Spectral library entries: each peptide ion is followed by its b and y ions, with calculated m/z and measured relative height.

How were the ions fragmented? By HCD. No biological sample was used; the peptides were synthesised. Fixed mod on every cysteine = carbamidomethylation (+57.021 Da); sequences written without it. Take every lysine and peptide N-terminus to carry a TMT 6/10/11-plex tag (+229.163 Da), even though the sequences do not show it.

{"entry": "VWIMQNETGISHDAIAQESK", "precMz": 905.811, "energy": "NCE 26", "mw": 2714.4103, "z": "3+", "peakList": [[329.239,26,"b1"],[376.276,15,"y1"],[463.308,34,"y2"],[515.318,6,"b2"],[592.350,25,"y3"],[614.330,27,"y9++"],[628.402,16,"b3"],[657.846,32,"y10++"],[720.409,42,"y4"],[742.899,8,"y12++"],[759.443,8,"b4"],[791.446,100,"y5"],[793.423,20,"y13++"],[813.419,22,"b12++"],[857.944,7,"y14++"],[870.932,58,"b13++"],[887.501,17,"b5"],[904.530,33,"y6"],[962.993,69,"b15++"],[975.567,29,"y7"],[998.512,35,"b16++"],[1044.515,8,"y17++"],[1062.541,15,"b17++"],[1090.594,27,"y8"],[1127.062,15,"b18++"],[1130.587,12,"b7"],[1194.097,7,"y19++"],[1227.653,7,"y9"],[1288.656,6,"b9"],[1314.685,11,"y10"],[1488.772,10,"b11"]]}

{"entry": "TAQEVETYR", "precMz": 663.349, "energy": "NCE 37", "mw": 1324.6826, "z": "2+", "peakList": [[175.119,100,"y1"],[331.218,33,"b1"],[338.182,11,"y2"],[402.255,22,"b2"],[439.230,41,"y3"],[530.314,16,"b3"],[568.273,12,"y4"],[659.356,60,"b4"],[667.341,29,"y5"],[758.425,25,"b5"],[796.384,18,"y6"],[887.467,34,"b6"],[988.515,18,"b7"],[995.479,21,"y8"],[1151.578,26,"b8"]]}

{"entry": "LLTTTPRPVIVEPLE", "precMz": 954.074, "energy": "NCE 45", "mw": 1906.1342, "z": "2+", "peakList": [[148.060,8,"y1"],[261.145,27,"y2"],[343.254,100,"b1"],[358.197,16,"y3"],[456.338,37,"b2"],[506.821,4,"b7++"],[555.348,2,"b8++"],[557.386,22,"b3"],[604.882,3,"b9++"],[658.434,18,"b4"],[661.424,4,"b10++"],[710.958,2,"b11++"],[759.481,24,"b5"],[775.479,1,"b12++"],[856.534,2,"b6"],[1148.667,5,"y10"],[1350.763,1,"y12"],[1451.810,1,"y13"]]}

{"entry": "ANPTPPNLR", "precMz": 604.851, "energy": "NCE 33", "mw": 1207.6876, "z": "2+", "peakList": [[175.119,51,"y1"],[288.203,8,"y2"],[298.679,4,"y5++"],[301.207,68,"b1"],[415.250,100,"b2"],[454.751,2,"y8++"],[499.299,4,"y4"],[512.303,6,"b3"],[613.351,91,"b4"],[697.399,5,"y6"],[794.452,51,"y7"],[908.495,30,"y8"],[921.499,10,"b7"],[1034.583,11,"b8"]]}

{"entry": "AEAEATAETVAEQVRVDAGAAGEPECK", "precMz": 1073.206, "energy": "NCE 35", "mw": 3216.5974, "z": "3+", "peakList": [[301.207,27,"b1"],[376.276,26,"y1"],[381.704,2,"y4++"],[430.250,42,"b2"],[501.287,22,"b3"],[536.306,34,"y2"],[630.330,43,"b4"],[665.349,4,"y3"],[701.367,27,"b5"],[762.402,100,"y4"],[794.901,3,"y13++"],[802.414,23,"b6"],[844.435,3,"y14++"],[873.452,15,"b7"],[891.444,5,"y5"],[893.463,11,"b15++"],[908.465,12,"y15++"],[942.997,3,"b16++"],[948.466,17,"y6"],[972.986,2,"y16++"],[1000.510,51,"b17++"],[1002.494,24,"b8"],[1008.505,4,"y17++"],[1019.503,14,"y7"],[1036.029,3,"b18++"],[1064.540,6,"b19++"],[1090.540,6,"y8"],[1100.058,8,"b20++"],[1103.542,13,"b9"],[1108.563,13,"y19++"],[1135.577,5,"b21++"],[1147.562,11,"y9"],[1164.087,7,"b22++"],[1173.084,6,"y20++"],[1202.610,9,"b10"],[1208.602,7,"y21++"],[1218.599,38,"y10"],[1228.609,26,"b23++"],[1259.126,8,"y22++"],[1273.647,8,"b11"],[1277.135,1,"b24++"],[1294.645,10,"y23++"],[1333.625,9,"y11"],[1341.656,6,"b25++"],[1359.166,5,"y24++"],[1402.690,8,"b12"],[1421.672,2,"b26++"],[1432.694,5,"y12"],[1459.206,5,"y26++"],[1530.749,30,"b13"]]}

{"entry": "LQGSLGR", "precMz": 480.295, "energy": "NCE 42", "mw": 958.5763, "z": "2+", "peakList": [[175.119,100,"y1"],[232.140,15,"y2"],[343.254,44,"b1"],[345.224,9,"y3"],[432.257,8,"y4"],[471.313,33,"b2"],[489.278,26,"y5"],[528.334,42,"b3"],[615.366,95,"b4"],[617.337,32,"y6"],[728.450,18,"b5"]]}

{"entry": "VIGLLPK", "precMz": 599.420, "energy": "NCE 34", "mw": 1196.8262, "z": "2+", "peakList": [[329.239,75,"b1"],[376.276,9,"y1"],[442.323,38,"b2"],[473.328,100,"y2"],[499.344,15,"b3"],[586.413,26,"y3"],[612.428,39,"b4"],[699.497,7,"y4"],[725.512,41,"b5"],[756.518,29,"y5"],[869.602,29,"y6"]]}